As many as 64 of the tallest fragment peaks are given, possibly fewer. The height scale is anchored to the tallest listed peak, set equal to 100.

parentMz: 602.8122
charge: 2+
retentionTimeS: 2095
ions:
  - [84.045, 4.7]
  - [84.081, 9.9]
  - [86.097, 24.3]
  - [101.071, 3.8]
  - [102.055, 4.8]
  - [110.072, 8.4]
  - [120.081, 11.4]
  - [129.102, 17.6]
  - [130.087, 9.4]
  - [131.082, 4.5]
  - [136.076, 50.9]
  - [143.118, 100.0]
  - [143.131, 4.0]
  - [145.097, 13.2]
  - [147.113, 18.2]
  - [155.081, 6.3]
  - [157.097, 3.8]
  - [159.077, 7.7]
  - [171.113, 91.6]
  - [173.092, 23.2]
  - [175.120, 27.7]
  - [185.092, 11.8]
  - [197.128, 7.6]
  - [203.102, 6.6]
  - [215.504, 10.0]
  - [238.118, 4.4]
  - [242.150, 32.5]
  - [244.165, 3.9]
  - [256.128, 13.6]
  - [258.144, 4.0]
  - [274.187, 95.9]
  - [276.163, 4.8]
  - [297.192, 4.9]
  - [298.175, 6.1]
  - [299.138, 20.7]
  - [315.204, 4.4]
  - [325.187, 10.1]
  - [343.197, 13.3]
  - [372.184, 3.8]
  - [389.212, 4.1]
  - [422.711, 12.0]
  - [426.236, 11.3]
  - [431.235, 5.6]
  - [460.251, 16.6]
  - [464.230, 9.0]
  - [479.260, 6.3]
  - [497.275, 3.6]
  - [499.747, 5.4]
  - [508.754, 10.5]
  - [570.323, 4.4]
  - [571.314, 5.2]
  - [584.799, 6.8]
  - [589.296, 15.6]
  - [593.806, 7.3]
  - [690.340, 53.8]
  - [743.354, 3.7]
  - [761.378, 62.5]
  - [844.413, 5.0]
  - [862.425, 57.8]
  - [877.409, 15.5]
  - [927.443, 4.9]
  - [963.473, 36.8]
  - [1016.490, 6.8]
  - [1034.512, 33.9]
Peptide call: GIATTATEADVR
Assignment confidence: 99%
Calculated monoisotopic mass: 1203.6095 Da | Error: +0.3 ppm | Matched intensity: 73% | Backbone bonds with an ion: 10 of 11 | Neutral mass: 1203.610 Da | Residues whose order the peaks leave open: G1-I2
Peaks accounted for: 84.045 = imm(E-H2O); 86.097 = imm(L/I); 102.055 = imm(E); 143.118 = a2; 145.097 = int(AT-CO); 155.081 = int(AT-H2O); 171.113 = b2; 173.092 = int(AT); 175.120 = y1; 185.092 = int(TT-H2O); 203.102 = int(TT); 242.150 = b3; 274.187 = y2; 315.204 = a4; 325.187 = b4-H2O; 343.197 = b4; 372.184 = y3-NH3; 389.212 = y3; 422.711 = y8-H2O++; 426.236 = b5-H2O; 460.251 = y4; 497.275 = b6-H2O; 508.754 = y10-H2O++; 589.296 = y5; 593.806 = precursor-H2O++; 690.340 = y6; 761.378 = y7; 844.413 = y8-H2O; 862.425 = y8; 963.473 = y9; 1034.512 = y10

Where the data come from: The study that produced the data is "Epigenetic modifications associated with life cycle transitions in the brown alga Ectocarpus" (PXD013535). Sampled organism(s): Ectocarpus siliculosus. The sample: strain: Ec32; material: histones from isolated nuclei; extract: acid-extracted histones, SDS-PAGE gel band, protease digest. Protease used: trypsin. Setup: Q Exactive HF-X, HCD.